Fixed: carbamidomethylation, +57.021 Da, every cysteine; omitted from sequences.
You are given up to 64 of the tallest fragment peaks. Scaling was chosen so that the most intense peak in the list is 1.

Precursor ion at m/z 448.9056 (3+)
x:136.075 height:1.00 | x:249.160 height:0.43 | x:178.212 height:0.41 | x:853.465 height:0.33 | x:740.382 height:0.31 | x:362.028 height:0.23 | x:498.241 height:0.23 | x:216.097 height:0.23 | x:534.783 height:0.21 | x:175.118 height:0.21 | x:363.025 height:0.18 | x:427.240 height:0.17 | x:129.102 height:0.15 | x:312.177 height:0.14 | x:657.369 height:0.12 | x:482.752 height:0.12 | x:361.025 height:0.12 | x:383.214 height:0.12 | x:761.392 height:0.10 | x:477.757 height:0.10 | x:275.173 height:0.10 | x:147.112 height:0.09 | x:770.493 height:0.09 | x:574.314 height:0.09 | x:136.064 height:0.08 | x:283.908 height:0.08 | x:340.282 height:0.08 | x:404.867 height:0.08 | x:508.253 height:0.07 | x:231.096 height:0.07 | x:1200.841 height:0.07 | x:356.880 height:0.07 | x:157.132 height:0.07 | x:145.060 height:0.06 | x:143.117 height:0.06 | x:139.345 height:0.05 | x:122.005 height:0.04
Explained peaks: 136.075 [imm(Y)], 175.118 [y1], 216.097 [internal-SQ], 249.160 [a2], 312.177 [y2], 383.214 [y3], 427.240 [y6²⁺], 482.752 [y7-NH3²⁺], 498.241 [y4], 534.783 [y8²⁺], 740.382 [y5], 853.465 [y6]
Sequence: YLSQLK[GG]DAHR
Est. probability: 0.99
PTMs: a diglycine remnant of ubiquitin on K6; Molecular formula: C58H93N19O18; Precursor error: +0.3 ppm; Backbone bonds with an ion: 7 of 9; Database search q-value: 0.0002; Protein match: Coatomer subunit epsilon (COPE, O14579); Position in protein: 273-282; Residues whose order the peaks leave open: Y1-L2, S3-Q4

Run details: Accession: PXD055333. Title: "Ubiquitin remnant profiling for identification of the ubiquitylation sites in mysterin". The sample comes from Homo sapiens. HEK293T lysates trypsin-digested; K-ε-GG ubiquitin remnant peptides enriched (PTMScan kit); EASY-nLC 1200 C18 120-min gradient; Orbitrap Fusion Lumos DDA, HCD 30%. Sample conditions: strain: HEK293T; material: cells; genotype: mysterin RZ finger mutant (H4509A) overexpression; extract: K-ε-GG ubiquitin remnant peptide enrichment. Proteolysis: trypsin. MS/MS on Orbitrap Fusion Lumos, fragmentation by HCD.